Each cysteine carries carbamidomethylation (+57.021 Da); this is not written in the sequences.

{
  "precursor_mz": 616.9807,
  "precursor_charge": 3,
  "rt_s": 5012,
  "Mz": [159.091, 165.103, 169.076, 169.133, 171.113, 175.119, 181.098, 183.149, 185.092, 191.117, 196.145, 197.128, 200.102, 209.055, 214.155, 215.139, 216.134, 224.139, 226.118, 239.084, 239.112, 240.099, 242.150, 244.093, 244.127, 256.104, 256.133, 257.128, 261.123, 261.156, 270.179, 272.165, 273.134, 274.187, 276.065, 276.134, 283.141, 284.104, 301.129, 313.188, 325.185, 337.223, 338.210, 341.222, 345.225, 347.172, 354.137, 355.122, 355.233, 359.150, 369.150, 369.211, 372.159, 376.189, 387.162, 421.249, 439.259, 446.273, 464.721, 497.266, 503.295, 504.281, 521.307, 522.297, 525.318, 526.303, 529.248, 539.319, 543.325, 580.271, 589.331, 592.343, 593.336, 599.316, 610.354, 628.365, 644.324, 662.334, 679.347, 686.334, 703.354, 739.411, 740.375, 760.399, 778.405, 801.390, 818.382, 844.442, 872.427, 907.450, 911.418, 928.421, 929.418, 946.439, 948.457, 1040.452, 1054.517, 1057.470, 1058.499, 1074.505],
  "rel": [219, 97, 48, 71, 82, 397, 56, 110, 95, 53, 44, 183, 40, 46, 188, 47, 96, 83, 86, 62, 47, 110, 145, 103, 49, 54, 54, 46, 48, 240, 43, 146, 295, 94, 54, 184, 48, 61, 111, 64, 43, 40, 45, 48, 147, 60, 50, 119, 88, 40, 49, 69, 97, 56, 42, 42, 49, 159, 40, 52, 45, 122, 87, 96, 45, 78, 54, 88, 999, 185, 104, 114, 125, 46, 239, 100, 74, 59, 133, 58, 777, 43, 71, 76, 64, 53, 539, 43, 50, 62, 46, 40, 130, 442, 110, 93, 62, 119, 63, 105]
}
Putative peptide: QLLTTAFQQDCPTAVR (prob. 0.99)
Modifications: only the fixed ones | Calculated monoisotopic mass: 1847.9200 Da | Error: +0.2 ppm | Matched intensity: 55% | Backbone bonds with an ion: 12 of 15 | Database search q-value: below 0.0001 | Protein's organism: Cupriavidus metallidurans | Precursor neutral mass: 1847.920 Da | Order taken from the database: Q1-L2, T4-A6
What each peak is:
543.325  y5
703.354  y6
818.382  y7
946.439  y8
175.119  y1
610.354  b6-H2O
214.155  a2
276.134  FQ internal
197.128  LT-H2O internal
446.273  y4
345.225  y3
272.165  y5++
242.150  b2
929.418  y8-NH3
1057.470  y9-NH3
1074.505  y9
244.093  QD internal
628.365  b6
274.187  y2
355.233  b3
539.319  b5-H2O
224.139  b2-H2O
171.113  AV internal
526.303  y5-NH3
369.211  PTAV internal
347.172  AFQ internal
686.334  y6-NH3
276.065  DC internal
439.259  b4-NH3
215.139  LT internal
338.210  b3-NH3
525.318  y5-H2O
337.223  b3-H2O
928.421  y8-H2O
464.721  y8-H2O++

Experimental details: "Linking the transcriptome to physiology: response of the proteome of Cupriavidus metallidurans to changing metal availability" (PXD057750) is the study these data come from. Organism: Cupriavidus metallidurans CH34. Conditions of this sample: medium: Tris-buffered mineral salt medium with sodium gluconate. Protease used: trypsin. These are HCD spectra acquired on Orbitrap Exploris 480.